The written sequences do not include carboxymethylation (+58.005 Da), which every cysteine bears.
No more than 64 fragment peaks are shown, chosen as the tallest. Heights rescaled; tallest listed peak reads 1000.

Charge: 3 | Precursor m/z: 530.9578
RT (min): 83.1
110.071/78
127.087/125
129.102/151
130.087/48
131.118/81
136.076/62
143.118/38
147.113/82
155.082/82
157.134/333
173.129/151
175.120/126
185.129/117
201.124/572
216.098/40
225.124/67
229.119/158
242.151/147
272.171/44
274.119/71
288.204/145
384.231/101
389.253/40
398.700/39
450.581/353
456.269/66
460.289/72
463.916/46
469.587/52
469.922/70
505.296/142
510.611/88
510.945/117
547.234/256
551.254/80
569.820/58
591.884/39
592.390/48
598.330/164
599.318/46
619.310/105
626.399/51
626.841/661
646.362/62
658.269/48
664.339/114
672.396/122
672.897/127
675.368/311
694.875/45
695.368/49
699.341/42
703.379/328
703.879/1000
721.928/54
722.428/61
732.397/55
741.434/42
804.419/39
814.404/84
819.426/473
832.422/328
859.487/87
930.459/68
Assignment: ALGPGGELEPERLPR
Confidence: almost certain
Mods: none; Molecular formula: C69H115N21O22; Theoretical neutral mass: 1589.8526 Da; Precursor error: -0.6 ppm; Intensity explained: 42%; Bond coverage: 10 of 14; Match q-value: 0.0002; Protein match: Vacuolar ATPase assembly protein VMA12 (VMA12, Q8N511); Location: 14-28
What each peak is: 703.88 y13^2+ | 626.84 y11^2+ | 450.58 y12^3+ | 157.13 a2 | 675.37 y12^2+ | 598.33 y10^2+ | 242.15 b3 | 505.30 y8^2+ | 175.12 y1 | 185.13 b2 | 384.23 y6^2+ | 469.92 y13^3+ isotope | 569.82 y9^2+ | 469.59 y13^3+ | 695.37 b8 | 694.88 y13-H2O^2+ | 272.17 y2

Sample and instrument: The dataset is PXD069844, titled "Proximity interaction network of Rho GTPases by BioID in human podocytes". The biological source of the sample is Homo sapiens. Sample conditions: material: immortalized podocytes, streptavidin pulldown; treatment: BioID bait Rac1; genotype: wild type. The proteins were cleaved with trypsin. Instrument of acquisition: Orbitrap Fusion.